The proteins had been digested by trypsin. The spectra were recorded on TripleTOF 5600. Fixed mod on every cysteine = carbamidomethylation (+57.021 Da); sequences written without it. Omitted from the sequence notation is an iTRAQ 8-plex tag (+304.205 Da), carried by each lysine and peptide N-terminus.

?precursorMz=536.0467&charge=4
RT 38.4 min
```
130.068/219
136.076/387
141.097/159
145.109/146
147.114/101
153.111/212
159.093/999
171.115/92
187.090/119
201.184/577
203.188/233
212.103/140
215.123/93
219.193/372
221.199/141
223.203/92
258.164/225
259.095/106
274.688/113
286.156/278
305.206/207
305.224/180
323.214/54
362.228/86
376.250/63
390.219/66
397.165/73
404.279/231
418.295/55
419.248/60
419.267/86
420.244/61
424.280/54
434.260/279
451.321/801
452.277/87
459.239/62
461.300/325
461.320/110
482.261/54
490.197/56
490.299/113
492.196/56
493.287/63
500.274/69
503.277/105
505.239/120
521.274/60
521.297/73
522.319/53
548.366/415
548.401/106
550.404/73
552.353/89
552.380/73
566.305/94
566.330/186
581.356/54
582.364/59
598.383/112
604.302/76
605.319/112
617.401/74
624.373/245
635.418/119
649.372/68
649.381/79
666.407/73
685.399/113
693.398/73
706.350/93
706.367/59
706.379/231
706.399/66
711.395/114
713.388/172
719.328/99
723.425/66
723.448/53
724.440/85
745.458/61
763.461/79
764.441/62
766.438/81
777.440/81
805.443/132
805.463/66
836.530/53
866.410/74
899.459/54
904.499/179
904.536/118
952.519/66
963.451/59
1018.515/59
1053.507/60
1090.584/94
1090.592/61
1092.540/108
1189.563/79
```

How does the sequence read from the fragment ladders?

The 4+ precursor at m/z 536.0467 corresponds to a neutral mass of 2140.158 Da.

Series: y; read from: C-terminus; start: water plus a proton (19.018):
y1 451.321: +432.303 = K(+304.21)
y2 548.366: +97.045 = P
y4 766.438: +218.072 = a gap that could be A + M(+15.99), or M + S
y5 952.519: +186.081 = W
Subtract the last y ion from the whole peptide (MH+): 1188.65 = a stretch of undetermined residues

Stepping through the b ions from the N-terminus, beginning from a proton (1.007):
b1 434.260: +433.253 = E with the terminal +304.21
b2 521.297: +87.037 = S
b4 706.367: +185.070 = a gap that could be A + N, or G + Q
b5 805.443: +99.076 = V
b6 904.499: +99.056 = V
b7 1090.584: +186.085 = W

The complement of y 952.519 lies 99.07 from b 1090.584: V

These singly charged ions give only part of the sequence: ES[185.070]VVWVW[218.072]PK.

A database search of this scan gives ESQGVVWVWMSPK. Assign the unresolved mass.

185.070 Da is QG, whose residues add up to 185.080.
218.072 Da is MS, whose residues add up to 218.073.
The whole peptide comes to 2140.160 Da, against 2140.158 measured.

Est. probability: 99%
Ions assigned: {"451.32": "y1 +K", "548.37": "y2 +P", "274.69": "y2++", "766.44": "y4 +MS", "952.52": "y5 +W", "434.26": "b1 +E", "521.30": "b2 +S", "706.37": "b4 +QG", "805.44": "b5 +V", "904.50": "b6 +V", "1090.58": "b7 +W", "617.40": "y3-H2O", "503.28": "b2-H2O", "493.29": "a2", "777.44": "a5", "159.09": "W immonium"}